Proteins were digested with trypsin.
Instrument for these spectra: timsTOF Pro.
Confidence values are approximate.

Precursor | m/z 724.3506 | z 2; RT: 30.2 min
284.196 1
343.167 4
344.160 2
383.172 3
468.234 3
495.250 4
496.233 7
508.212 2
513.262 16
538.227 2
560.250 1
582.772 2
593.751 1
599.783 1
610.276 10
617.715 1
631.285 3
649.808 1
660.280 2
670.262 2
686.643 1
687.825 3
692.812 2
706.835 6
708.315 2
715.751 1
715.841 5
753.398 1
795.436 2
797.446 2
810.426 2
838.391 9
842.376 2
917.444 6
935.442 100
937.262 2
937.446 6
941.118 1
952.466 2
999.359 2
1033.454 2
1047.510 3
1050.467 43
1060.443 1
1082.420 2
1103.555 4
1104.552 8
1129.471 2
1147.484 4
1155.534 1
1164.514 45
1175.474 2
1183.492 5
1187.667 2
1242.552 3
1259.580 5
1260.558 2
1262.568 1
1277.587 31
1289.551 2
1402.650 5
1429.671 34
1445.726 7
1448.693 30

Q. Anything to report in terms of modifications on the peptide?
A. The answer is no.

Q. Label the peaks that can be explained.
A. y4 at 495.250; y5 +D at 610.276; y7 +DI at 838.391; y8 +P at 935.442; y8 2+ at 468.234; y9 +D at 1050.467; y10 +N at 1164.514; y10 2+ at 582.772; y11 +I at 1277.587; b3 +GLI at 284.196; b5 +ND at 513.262; y8-H2O at 917.444; y9-NH3 at 1033.454; y10-NH3 at 1147.484; y11-H2O at 1259.580; y11-NH3 at 1260.558; b5-NH3 at 496.233; b7-NH3 at 708.315; p-NH3 2+ at 715.841

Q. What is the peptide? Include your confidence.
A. GLINDPDIDNSFK
Est. probability: 0.99

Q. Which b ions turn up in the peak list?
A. b3 and b5.